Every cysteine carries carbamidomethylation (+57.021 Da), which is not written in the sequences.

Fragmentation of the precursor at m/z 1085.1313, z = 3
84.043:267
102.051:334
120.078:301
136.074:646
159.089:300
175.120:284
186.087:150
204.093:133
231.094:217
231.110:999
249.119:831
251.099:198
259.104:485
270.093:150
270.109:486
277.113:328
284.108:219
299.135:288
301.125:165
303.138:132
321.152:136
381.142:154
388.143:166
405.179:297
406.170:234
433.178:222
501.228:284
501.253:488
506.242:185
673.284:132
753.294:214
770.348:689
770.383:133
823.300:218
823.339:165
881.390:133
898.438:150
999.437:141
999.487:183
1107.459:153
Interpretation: EFEVWNWDYRADDSDYYTQPGDYYR
Certainty: 0.90
Modifications: none
Elemental formula: C149H189N35O49
Calculated mass: 3252.3373 Da
Share of listed intensity explained: 62%
Species: Helicobacter pylori
Marked peaks:
mz,ion
84.043,imm. E-H2O
102.051,a1
136.074,imm. Y
159.089,imm. W
175.120,y1
249.119,a2
259.104,b2-H2O
270.109,int. PGD
277.113,b2
301.125,int. WN
321.152,y2-NH3
388.143,b3-H2O
406.170,b3
433.178,int. PGDY
501.253,y3
506.242,int. DYRA
673.284,y5
753.294,y6-NH3
770.348,y6
881.390,y7-NH3
898.438,y7
999.437,y8

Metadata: The sample: organism: Helicobacter pylori. Proteins were cut into peptides with trypsin.